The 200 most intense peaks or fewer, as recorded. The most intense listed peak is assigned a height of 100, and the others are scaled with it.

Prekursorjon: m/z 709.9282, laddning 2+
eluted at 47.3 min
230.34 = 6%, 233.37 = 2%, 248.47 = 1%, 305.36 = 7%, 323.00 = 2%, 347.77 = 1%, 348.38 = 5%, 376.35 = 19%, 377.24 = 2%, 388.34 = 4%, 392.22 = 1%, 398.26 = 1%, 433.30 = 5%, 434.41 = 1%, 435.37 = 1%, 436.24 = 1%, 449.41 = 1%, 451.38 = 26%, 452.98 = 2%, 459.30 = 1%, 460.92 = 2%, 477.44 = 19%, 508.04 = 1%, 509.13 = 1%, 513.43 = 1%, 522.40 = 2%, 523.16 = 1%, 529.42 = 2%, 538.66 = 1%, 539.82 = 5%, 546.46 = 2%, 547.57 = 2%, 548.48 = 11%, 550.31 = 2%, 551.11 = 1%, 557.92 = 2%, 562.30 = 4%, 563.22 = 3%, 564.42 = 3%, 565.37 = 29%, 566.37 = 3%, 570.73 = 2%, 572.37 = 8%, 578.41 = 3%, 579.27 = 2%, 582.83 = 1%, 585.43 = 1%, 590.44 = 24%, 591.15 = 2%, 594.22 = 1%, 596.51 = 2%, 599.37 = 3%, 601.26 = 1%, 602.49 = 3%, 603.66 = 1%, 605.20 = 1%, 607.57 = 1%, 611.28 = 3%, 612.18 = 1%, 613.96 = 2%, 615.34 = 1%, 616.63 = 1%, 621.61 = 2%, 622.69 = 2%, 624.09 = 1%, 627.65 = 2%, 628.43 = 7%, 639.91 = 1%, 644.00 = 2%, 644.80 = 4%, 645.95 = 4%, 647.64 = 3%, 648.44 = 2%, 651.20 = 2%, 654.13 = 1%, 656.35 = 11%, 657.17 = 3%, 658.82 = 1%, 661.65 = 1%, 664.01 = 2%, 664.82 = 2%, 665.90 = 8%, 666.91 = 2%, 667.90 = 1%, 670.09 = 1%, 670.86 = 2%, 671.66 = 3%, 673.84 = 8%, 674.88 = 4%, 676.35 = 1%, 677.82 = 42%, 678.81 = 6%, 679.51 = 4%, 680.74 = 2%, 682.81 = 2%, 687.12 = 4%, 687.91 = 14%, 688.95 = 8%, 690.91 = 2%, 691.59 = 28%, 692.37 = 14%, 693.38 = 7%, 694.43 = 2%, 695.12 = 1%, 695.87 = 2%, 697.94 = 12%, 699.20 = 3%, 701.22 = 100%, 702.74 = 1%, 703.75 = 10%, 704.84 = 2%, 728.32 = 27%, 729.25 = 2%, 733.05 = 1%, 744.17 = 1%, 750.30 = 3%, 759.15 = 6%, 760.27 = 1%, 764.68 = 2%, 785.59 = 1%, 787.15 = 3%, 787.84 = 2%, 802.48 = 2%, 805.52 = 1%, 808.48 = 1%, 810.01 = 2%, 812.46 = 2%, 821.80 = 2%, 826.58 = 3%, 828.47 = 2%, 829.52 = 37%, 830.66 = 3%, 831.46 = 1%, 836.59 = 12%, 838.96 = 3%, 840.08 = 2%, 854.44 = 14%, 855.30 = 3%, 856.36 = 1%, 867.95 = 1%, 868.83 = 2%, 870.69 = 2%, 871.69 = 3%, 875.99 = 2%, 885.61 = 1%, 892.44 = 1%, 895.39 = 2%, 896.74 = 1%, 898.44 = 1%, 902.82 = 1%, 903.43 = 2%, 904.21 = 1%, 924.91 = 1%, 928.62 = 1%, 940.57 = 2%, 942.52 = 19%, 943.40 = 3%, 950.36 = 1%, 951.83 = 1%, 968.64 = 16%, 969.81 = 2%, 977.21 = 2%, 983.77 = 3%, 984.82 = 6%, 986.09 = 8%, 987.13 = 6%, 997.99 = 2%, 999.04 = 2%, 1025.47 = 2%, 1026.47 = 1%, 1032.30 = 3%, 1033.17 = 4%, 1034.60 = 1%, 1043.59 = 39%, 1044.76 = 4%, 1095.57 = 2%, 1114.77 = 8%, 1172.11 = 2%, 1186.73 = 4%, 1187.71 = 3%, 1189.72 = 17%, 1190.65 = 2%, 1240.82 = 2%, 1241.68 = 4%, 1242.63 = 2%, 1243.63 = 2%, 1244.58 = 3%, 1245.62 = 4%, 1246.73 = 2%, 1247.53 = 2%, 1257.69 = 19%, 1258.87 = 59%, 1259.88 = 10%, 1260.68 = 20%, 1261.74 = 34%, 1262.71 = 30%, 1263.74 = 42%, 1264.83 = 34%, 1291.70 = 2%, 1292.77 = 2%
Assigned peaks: 348.38 is a_1; 376.35 is b_1; 377.24 is b_1 isotope; 451.38 is y_1; 477.44 is b_2; 548.48 is y_2-NH3; 565.37 is y_2; 566.37 is y_2 isotope; 572.37 is b_3-H2O; 590.44 is b_3; 691.59 is b_4; 701.22 is precursor-H2O++; 728.32 is y_3; 729.25 is y_3 isotope; 829.52 is y_4; 830.66 is y_4 isotope; 836.59 is b_5-H2O; 854.44 is b_5; 855.30 is b_5 isotope; 942.52 is y_5; 943.40 is y_5 isotope; 968.64 is b_6; 969.81 is b_6 isotope; 1043.59 is y_6; 1044.76 is y_6 isotope
Shortlist:
* (+304.21)-ATLTYNK(+304.21) - very strong, 99%
Calculated monoisotopic mass: 1417.8426 Da
Precursor mass error: -0.5 ppm
Matched intensity: 38%
Observed mass: 1417.842 Da
Order not fixed by the main ion series: none

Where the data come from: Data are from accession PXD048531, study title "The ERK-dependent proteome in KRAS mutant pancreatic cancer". Taxonomy: Homo sapiens. Urea lysis, reduction/alkylation, LysC/trypsin digestion, TMTpro 16-plex labelling, high-pH RP fractionation (24 proteome fractions; Fe-NTA then TiO2 phosphoenrichment), nanoLC C18 120 min on Orbitrap Fusion Lumos, SPS-MS3 for proteome, HCD MS2 for phosphoproteome. Conditions of this sample: material: cultured cells; health: pancreatic ductal adenocarcinoma (KRAS mutant); extract: total peptides (global proteome); multiplexed conditions: SCH772984 1 uM vs vehicle (DMSO), 1 h and 24 h; fraction: 16. Enzyme: trypsin. Which instrument and fragmentation? Orbitrap Fusion Lumos and CID. MS2 resolution: low (0.5 m/z tolerance).